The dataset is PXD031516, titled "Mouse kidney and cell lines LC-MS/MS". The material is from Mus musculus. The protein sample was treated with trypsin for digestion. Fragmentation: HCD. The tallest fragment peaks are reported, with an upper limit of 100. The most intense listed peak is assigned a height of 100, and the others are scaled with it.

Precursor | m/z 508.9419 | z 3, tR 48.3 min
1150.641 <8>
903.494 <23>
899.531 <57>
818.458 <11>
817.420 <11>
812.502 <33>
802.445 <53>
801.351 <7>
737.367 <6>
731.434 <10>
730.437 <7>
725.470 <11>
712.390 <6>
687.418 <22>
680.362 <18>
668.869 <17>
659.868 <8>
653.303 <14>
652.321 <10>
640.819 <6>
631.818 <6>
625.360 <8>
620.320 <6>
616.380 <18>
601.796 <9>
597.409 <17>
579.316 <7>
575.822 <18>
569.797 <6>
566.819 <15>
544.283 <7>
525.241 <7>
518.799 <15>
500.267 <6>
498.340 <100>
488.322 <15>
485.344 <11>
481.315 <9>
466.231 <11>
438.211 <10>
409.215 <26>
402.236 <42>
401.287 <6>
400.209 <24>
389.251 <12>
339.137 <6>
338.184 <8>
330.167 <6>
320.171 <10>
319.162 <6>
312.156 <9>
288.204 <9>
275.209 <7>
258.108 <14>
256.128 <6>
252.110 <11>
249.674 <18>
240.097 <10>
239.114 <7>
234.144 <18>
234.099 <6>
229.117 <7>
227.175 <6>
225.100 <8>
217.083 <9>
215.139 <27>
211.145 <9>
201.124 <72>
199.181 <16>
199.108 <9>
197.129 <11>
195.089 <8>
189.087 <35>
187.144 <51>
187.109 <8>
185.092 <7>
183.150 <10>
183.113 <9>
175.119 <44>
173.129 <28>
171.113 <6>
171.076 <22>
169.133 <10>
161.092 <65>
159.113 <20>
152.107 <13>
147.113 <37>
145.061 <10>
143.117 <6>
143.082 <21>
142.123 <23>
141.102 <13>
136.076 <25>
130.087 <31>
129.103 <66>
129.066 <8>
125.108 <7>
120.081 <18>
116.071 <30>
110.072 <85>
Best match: TSSVGGHSSQVPLLR [0.99]
Precursor error: -1.1 ppm; Share of listed intensity explained: 35%; Bond coverage: 13 of 14; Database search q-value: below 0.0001; Protein match: Lipolysis-stimulated lipoprotein receptor (Lsr, Q99KG5)
Fragment matches: y1 = 175.12, y2 = 288.20, y3 = 401.29, y4 = 498.34, y4(2+) = 249.67, y5 = 597.41, y6 = 725.47, y7 = 812.50, y8 = 899.53, y9(2+) = 518.80, y11 = 1150.64, y11(2+) = 575.82, y12(2+) = 625.36, y13(2+) = 668.87, y14(2+) = 712.39, b2 = 189.09, y4-NH3 = 481.32, y11-H2O(2+) = 566.82, y13-H2O(2+) = 659.87, b2-H2O = 171.08, b3-H2O = 258.11, a2 = 161.09, int. GGH = 252.11, imm(H) = 110.07